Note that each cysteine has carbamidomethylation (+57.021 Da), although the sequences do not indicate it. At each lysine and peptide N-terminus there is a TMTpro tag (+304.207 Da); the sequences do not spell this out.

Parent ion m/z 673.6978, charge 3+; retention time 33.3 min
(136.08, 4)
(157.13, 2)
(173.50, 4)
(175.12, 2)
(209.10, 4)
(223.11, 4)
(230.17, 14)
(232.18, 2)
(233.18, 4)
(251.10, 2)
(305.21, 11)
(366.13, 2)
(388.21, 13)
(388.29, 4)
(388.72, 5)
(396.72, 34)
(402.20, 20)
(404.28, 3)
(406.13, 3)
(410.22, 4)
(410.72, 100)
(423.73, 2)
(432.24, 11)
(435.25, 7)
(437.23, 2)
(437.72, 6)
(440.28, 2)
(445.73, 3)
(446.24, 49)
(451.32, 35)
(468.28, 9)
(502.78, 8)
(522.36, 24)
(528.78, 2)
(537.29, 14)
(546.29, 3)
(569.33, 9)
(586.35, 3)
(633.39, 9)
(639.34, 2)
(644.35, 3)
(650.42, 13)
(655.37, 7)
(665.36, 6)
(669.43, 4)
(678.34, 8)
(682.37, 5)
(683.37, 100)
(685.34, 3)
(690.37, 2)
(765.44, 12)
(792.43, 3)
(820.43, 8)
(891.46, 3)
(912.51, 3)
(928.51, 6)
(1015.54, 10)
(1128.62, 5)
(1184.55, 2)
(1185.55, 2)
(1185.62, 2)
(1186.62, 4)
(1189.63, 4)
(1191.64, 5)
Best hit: YTNHALSYDQAK [0.99]
Modified residues: only the fixed ones; Theoretical neutral mass: 2018.0718 Da; Share of listed intensity explained: 74%; Cleavages seen: 11 of 11; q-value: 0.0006; Protein's organism: Rattus norvegicus; Stretches of unproven order: none
Peak identities:
b4(2+)	410.72
b3	683.37
b5(2+)	446.24
y1	451.32
y2	522.36
b4-NH3(2+)	402.20
b7-H2O(2+)	537.29
y3	650.42
y4	765.44
cleaved tag	305.21
y6	1015.54
y3-NH3	633.39
b2	569.33
b1	468.28
b6(2+)	502.78
b4	820.43
a3	655.37
b5-NH3(2+)	437.72
y5	928.51
b3-H2O	665.36
y7	1128.62
immonium Y	136.08
int. HA	209.10
int. SY-CO	223.11
b5	891.46
a4	792.43
b7(2+)	546.29
b9(2+)	685.34
int. SY	251.10
a1	440.28
b5-H2O(2+)	437.23
int. SYD	366.13

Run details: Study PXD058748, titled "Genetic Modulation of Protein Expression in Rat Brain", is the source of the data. The sample originates from Rattus norvegicus. The sample: material: whole brain. The digesting enzyme was trypsin. Instrument: Orbitrap Fusion; fragmentation: HCD.